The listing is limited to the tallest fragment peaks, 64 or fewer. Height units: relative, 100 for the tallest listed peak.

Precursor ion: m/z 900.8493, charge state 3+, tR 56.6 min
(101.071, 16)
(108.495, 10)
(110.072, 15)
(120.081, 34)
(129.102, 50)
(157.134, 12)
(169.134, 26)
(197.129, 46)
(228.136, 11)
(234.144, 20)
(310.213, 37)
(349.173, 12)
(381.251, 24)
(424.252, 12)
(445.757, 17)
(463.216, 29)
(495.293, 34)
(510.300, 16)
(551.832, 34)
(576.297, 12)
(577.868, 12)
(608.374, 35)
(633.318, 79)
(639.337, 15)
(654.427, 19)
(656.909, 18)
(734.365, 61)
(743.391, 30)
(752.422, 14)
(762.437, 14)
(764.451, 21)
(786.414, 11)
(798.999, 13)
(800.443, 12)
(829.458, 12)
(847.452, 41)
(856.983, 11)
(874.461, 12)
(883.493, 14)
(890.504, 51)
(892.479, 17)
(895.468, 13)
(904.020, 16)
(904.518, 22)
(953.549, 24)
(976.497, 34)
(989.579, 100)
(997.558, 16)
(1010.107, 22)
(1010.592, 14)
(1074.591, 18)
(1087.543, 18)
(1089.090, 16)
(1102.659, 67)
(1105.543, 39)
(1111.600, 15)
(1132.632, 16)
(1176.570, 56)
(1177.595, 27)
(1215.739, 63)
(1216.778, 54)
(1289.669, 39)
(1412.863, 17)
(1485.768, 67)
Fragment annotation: 234.14: y2 +SK; 349.17: y3 +D; 463.22: y4 +N; 576.30: y5 +L; 633.32: y6 +G; 734.37: y7 +T; 847.45: y8 +L; 976.50: y9 +E; 1105.54: y10 +E; 1176.57: y11 +A; 1289.67: y12 +L; 1485.77: y14 +PV; 743.39: y14^2; 762.44: b9; 890.50: b11 +GA; 989.58: b12 +V; 1102.66: b13 +I; 1215.74: b14 +L; 129.10: y1-18; 1087.54: y10-18; 169.13: int PV-28; 197.13: int PV; 310.21: int LPV; 381.25: int PVLA; 424.25: int PVVAG; 495.29: int PVVAGA; 639.34: int PVLAEE
Top hit: GPLAGPVVAGAVILPVLAEELTGLNDSK (confidence 0.99)
Molecular formula: C122H206N30O38 | Monoisotopic mass: 2699.5109 Da | Mass error: +5.6 ppm | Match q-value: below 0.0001 | Protein: Ribonuclease HII (rnhB, B2UP22) | Organism: Akkermansia muciniphila | Neutral mass: 2699.526 Da | Order not shown by the fragments: G1-A9, G10-A11, P15-V16, S27-K28

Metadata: Sample organism: Akkermansia muciniphila ATCC BAA-835. Sample conditions: strain: MucT (ATCC BAA-835); material: cells; medium: basal medium; treatment: vehicle control; time: 12 h. The proteins had been digested by trypsin. Instrument: Orbitrap Exploris 480, HCD.